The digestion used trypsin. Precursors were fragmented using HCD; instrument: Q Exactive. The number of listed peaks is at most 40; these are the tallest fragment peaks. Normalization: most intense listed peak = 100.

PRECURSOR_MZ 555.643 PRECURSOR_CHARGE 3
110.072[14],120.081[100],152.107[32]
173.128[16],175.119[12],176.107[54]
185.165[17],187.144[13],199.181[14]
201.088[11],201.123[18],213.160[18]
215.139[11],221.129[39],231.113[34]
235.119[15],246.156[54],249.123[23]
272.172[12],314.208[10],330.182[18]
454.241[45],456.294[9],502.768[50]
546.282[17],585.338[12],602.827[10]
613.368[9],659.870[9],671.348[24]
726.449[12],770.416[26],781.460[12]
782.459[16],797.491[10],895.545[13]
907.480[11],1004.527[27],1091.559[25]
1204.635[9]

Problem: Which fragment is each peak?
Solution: y1 = 175.12, y2 = 246.16, y5 = 671.35, y6 = 770.42, y7 = 907.48, y7²⁺ = 454.24, y8 = 1004.53, y8²⁺ = 502.77, y9 = 1091.56, y9²⁺ = 546.28, y10 = 1204.64, y10²⁺ = 602.83, b2 = 249.12, b2-H2O = 231.11, b3-H2O = 330.18, a2 = 221.13, internal TV-CO = 173.13, internal VL-CO = 185.17, internal TV = 201.12, internal VL = 213.16, internal PH = 235.12, internal TVL = 314.21, imm H = 110.07, imm F = 120.08

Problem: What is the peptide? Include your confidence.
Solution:
1. FTVLISPHVNK(+68.03)DAR [near certain, 99%]